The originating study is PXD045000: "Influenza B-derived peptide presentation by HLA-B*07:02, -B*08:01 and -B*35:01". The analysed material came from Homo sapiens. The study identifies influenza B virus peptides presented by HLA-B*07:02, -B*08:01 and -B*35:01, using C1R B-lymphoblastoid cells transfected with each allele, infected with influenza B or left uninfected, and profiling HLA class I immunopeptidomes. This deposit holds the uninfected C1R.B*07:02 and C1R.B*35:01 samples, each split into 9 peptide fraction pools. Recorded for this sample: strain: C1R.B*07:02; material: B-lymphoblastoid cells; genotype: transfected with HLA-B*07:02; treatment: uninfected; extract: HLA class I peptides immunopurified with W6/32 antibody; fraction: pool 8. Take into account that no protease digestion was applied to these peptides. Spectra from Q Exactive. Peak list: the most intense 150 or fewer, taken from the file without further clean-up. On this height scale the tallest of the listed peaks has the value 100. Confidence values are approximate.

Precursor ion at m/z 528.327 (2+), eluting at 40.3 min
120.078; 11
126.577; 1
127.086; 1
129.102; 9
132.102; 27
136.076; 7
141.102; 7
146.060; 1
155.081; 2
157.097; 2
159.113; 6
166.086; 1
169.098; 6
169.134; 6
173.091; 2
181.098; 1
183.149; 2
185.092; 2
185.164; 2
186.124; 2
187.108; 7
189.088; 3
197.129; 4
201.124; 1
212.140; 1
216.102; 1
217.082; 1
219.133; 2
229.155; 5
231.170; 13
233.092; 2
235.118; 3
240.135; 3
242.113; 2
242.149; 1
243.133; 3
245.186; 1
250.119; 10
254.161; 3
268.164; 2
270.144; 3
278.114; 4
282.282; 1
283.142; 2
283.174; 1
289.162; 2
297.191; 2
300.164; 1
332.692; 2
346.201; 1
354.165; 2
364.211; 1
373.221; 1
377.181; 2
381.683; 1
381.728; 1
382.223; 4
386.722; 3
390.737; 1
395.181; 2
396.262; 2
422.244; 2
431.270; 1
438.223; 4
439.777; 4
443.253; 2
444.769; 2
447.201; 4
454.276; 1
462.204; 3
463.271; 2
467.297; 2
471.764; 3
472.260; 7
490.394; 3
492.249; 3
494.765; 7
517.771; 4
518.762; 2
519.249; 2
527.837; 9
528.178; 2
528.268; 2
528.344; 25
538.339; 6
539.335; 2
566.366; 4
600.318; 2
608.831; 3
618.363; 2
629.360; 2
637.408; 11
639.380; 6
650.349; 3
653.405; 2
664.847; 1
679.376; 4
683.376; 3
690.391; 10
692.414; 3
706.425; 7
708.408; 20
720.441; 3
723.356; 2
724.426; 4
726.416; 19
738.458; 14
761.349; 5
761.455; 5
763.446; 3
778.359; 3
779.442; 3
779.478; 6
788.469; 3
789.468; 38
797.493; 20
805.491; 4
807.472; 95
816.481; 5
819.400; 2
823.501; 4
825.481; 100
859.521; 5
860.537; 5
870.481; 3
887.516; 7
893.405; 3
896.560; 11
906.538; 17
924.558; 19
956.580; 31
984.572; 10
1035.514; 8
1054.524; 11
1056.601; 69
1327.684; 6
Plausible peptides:
1. VPAKGLATSVL, firm
Modified residues: none
Formula: C48H86N12O14
Calculated mass: 1054.6386 Da
Intensity explained: 46%
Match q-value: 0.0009
Protein match: Fatty acid synthase (FASN, P49327)
Species: Homo sapiens
Precursor neutral mass: 1054.639 Da
Stretches of unproven order: G5-L6
Peak labels: y1 at 132.102 | y2 at 231.170 | y9 at 859.521 | y10 at 956.580 | b2 at 197.129 | b3 at 268.164 | b4 at 396.262 | b6 at 566.366 | b7 at 637.408 | b8 at 738.458 | b9 at 825.481 | b10 at 924.558 | b8-H2O at 720.441 | b9-H2O at 807.472 | b10-H2O at 906.538 | a2 at 169.134 | a9 at 797.493 | a10 at 896.560 | internal-PA-CO at 141.102 | internal-AT-H2O at 155.081 | internal-SV-CO at 159.113 | internal-PA at 169.098 | internal-AT at 173.091 | internal-KG at 186.124 | internal-SV at 187.108 | internal-TS at 189.088 | internal-GLA at 242.149 | internal-PAK at 297.191 | internal-PAKGL at 467.297 | internal-PAKGLA at 538.339